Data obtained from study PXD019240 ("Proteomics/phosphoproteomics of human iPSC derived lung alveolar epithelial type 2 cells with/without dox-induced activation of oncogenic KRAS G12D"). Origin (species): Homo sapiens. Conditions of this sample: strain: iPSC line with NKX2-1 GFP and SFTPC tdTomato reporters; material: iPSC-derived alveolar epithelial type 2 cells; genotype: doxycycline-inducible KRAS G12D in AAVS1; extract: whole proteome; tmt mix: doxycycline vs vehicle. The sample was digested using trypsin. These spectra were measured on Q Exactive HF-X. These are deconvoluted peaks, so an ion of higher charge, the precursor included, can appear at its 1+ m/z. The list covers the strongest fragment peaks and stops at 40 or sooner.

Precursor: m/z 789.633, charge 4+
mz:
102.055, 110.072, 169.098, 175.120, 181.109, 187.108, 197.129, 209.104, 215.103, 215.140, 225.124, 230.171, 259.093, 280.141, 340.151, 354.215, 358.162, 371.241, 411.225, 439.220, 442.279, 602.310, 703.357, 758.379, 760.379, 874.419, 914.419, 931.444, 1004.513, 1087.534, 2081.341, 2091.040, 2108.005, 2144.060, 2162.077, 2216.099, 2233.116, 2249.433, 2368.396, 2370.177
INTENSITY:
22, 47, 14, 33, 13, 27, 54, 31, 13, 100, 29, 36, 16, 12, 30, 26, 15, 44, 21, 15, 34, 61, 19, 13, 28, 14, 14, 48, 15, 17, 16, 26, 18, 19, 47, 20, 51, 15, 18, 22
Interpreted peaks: a1 at 102.06; Imm-H at 110.07; internal AP at 169.10; y1 at 175.12; internal AH-CO at 181.11; internal DV-CO at 187.11; internal PV at 197.13; internal AH at 209.10; internal DV at 215.10; a2 at 215.14; b2-H2O at 225.12; whole tag at 230.17; internal EE at 259.09; internal AHA at 280.14; b3-H2O at 340.15; y3-NH3 at 354.22; b3 at 358.16; y3 at 371.24; b4-H2O at 439.22; y4 at 442.28; y5 at 602.31; y6 at 703.36; y7 at 760.38; y8 at 874.42; y9-NH3 at 914.42; y9 at 931.44; y11 at 1087.53; y18 at 2091.04; b18-H2O at 2108.01; y19-H2O at 2144.06; y19 at 2162.08; y20-NH3 at 2216.10; y20 at 2233.12; y21 at 2370.18
Sequence: ELDVEEAHAASTEEK[TMT6plex]EAGVGNGTC[Carbamidomethyl]APVR - secure
PTMs: a TMT 6/10/11-plex tag on K15 and carbamidomethylation on C24 | Monoisotopic mass: 3154.5040 Da | Backbone bonds with an ion: 14 of 27 | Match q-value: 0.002 | From protein: m7GpppX diphosphatase (DCPS, Q96C86) | Taxon: Homo sapiens | Neutral mass: 3154.503 Da | Order taken from the database: E1-D3, V4-A7, S11-A17, G18-V19, P26-V27